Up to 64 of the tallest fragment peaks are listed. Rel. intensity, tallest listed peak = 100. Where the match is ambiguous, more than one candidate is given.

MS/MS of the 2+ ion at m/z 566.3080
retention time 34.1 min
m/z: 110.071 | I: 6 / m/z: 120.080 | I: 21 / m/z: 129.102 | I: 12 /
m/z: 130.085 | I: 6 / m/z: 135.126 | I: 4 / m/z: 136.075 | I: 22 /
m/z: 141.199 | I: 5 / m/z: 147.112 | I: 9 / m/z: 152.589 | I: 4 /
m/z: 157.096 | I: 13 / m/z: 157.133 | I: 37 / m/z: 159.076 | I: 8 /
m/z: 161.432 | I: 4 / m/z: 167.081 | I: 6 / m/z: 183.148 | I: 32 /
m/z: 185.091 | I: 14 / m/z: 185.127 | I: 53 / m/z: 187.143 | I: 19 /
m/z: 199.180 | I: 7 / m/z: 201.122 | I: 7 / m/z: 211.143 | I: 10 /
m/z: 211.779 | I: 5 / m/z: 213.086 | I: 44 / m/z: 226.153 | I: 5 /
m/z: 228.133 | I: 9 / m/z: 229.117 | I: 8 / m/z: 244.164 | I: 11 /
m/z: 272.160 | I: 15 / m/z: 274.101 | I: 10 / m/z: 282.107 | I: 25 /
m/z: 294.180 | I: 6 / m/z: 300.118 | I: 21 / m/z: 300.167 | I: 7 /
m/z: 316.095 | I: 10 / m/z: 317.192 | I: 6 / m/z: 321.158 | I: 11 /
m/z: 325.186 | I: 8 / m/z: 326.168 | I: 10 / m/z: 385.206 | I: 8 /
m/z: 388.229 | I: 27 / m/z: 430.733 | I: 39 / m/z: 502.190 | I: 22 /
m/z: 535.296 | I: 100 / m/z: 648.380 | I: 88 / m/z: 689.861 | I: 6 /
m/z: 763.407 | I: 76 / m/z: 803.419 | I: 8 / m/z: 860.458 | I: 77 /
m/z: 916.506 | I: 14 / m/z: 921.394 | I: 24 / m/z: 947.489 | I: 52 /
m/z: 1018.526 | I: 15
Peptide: LASPDIFANR(me2), fairly confident
Formula: C51H82N14O15 | Calculated monoisotopic mass: 1130.6084 Da | Intensity explained: 73% | Cleavages seen: 8 of 9 | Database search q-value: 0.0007 | Protein: Multifunctional fusion protein (secDF, A5FHP4) | Position in protein: 145-154 | Taxon: Flavobacterium johnsoniae | Precursor neutral mass: 1130.601 Da | Order not fixed by the main ion series: N9-R10
What each peak is:
m/z: 110.071 | I: 6 <?> / m/z: 120.080 | I: 21 <immonium F> / m/z: 129.102 | I: 12 <?> /
m/z: 130.085 | I: 6 <?> / m/z: 135.126 | I: 4 <?> / m/z: 136.075 | I: 22 <?> /
m/z: 141.199 | I: 5 <?> / m/z: 147.112 | I: 9 <?> / m/z: 152.589 | I: 4 <?> /
m/z: 157.096 | I: 13 <internal SP-CO> / m/z: 157.133 | I: 37 <a2> / m/z: 159.076 | I: 8 <internal AS> /
m/z: 161.432 | I: 4 <?> / m/z: 167.081 | I: 6 <internal SP-H2O> / m/z: 183.148 | I: 32 <?> /
m/z: 185.091 | I: 14 <internal SP> / m/z: 185.127 | I: 53 <b2> / m/z: 187.143 | I: 19 <?> /
m/z: 199.180 | I: 7 <?> / m/z: 201.122 | I: 7 <internal DI-CO> / m/z: 211.143 | I: 10 <?> /
m/z: 211.779 | I: 5 <?> / m/z: 213.086 | I: 44 <internal PD> / m/z: 226.153 | I: 5 <?> /
m/z: 228.133 | I: 9 <?> / m/z: 229.117 | I: 8 <internal DI> / m/z: 244.164 | I: 11 <a3> /
m/z: 272.160 | I: 15 <b3> / m/z: 274.101 | I: 10 <?> / m/z: 282.107 | I: 25 <internal SPD-H2O> /
m/z: 294.180 | I: 6 <?> / m/z: 300.118 | I: 21 <internal SPD> / m/z: 300.167 | I: 7 <y2-NH3> /
m/z: 316.095 | I: 10 <?> / m/z: 317.192 | I: 6 <y2> / m/z: 321.158 | I: 11 <?> /
m/z: 325.186 | I: 8 <?> / m/z: 326.168 | I: 10 <internal PDI> / m/z: 385.206 | I: 8 <?> /
m/z: 388.229 | I: 27 <y3> / m/z: 430.733 | I: 39 <y7^2> / m/z: 502.190 | I: 22 <?> /
m/z: 535.296 | I: 100 <y4> / m/z: 648.380 | I: 88 <y5> / m/z: 689.861 | I: 6 <?> /
m/z: 763.407 | I: 76 <y6> / m/z: 803.419 | I: 8 <?> / m/z: 860.458 | I: 77 <y7> /
m/z: 916.506 | I: 14 <?> / m/z: 921.394 | I: 24 <?> / m/z: 947.489 | I: 52 <y8> /
m/z: 1018.526 | I: 15 <y9>

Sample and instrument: The sample was sourced from Flavobacterium johnsoniae UW101. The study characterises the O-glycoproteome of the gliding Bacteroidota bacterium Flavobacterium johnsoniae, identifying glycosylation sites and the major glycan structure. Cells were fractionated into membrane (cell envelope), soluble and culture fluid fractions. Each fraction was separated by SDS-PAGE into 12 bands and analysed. Conditions of this sample: strain: UW101; material: soluble fraction; extract: SDS-PAGE gel bands, trypsin digest. Protease used: trypsin. Instrument used: Orbitrap Fusion Lumos.